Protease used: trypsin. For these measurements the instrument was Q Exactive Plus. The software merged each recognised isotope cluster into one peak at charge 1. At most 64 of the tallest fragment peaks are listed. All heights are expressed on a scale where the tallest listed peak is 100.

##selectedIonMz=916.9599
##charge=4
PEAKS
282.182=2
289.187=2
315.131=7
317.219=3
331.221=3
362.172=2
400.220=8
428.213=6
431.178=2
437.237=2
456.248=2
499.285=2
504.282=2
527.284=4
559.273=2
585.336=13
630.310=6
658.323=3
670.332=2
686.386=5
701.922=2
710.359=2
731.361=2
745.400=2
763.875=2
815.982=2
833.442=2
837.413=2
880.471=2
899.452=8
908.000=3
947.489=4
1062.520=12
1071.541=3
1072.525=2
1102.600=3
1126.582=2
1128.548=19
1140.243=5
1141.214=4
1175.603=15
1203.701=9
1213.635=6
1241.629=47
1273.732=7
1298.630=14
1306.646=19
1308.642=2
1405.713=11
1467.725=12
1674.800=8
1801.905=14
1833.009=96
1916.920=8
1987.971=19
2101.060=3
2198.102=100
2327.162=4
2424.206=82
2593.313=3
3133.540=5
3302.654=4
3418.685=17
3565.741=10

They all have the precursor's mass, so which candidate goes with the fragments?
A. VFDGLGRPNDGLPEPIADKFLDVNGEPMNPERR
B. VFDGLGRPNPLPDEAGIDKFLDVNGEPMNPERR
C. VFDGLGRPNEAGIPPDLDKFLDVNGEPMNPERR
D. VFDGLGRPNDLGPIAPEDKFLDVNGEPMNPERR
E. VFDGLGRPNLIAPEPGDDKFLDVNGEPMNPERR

The answer is A. b and y ions with a match: 22 for A, 16 for B, 14 for C, 18 for D and 14 for E.

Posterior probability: 99%
Matched peaks: 282.182 internal-PIA | 331.221 y2 | 362.172 b3 | 437.237 internal-LPEP | 504.282 internal-DKFL | 745.400 b7 | 763.875 y13++ | 837.413 y14++ | 899.452 y7 | 1126.582 b21++ | 1128.548 b11 | 1140.243 y31+++ | 1175.603 b22-NH3++ | 1213.635 a12 | 1241.629 b12 | 1298.630 y11 | 1467.725 b14 | 1801.905 y15 | 1916.920 y16 | 1987.971 y17 | 2101.060 y18 | 2198.102 y19 | 2327.162 y20 | 2424.206 y21 | 3133.540 y28 | 3418.685 y31 | 3565.741 y32